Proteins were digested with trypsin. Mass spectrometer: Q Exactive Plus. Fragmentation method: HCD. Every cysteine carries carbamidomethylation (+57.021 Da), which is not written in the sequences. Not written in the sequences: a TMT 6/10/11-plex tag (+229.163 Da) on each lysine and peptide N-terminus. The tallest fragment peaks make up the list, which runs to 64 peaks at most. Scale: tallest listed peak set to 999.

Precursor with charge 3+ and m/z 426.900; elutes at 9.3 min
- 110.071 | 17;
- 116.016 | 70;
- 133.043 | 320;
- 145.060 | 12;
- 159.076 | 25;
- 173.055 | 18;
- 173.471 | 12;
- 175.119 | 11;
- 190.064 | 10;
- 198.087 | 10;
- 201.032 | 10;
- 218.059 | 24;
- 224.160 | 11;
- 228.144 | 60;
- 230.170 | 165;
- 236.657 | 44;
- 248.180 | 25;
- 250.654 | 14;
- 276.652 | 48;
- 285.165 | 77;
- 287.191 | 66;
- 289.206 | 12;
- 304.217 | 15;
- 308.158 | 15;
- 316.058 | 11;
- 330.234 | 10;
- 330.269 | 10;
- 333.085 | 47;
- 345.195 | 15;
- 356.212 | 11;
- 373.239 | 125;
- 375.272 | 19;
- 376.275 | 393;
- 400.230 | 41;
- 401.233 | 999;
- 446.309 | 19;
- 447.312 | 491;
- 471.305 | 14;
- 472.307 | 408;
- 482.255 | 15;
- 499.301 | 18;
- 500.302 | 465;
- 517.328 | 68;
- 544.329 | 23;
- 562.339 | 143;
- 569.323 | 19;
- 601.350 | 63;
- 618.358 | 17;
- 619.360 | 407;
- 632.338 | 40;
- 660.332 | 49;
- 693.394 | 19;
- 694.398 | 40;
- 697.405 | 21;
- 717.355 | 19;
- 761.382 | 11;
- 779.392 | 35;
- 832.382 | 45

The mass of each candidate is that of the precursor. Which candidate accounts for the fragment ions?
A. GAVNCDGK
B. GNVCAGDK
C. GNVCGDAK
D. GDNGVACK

C, peptide GNVCGDAK.

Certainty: secure, 99%
Peak assignments: b2 (401.23) | y2 (447.31) | b3 (500.30) | a3 (472.31) | y4 (619.36) | y1 (376.28) | Imm-C(cam) (133.04) | intact tag (230.17) | y3 (562.34) | a2 (373.24) | b1 (287.19) | y4-H2O (601.35) | b4 (660.33) | int. CGD (333.09) | b6 (832.38) | a4 (632.34) | y5 (779.39) | int. CG (218.06) | y3-H2O (544.33) | b5 (717.36) | int. GD (173.06) | int. GD-CO (145.06) | y5-H2O (761.38) | y2++ (224.16) | int. CG-CO (190.06)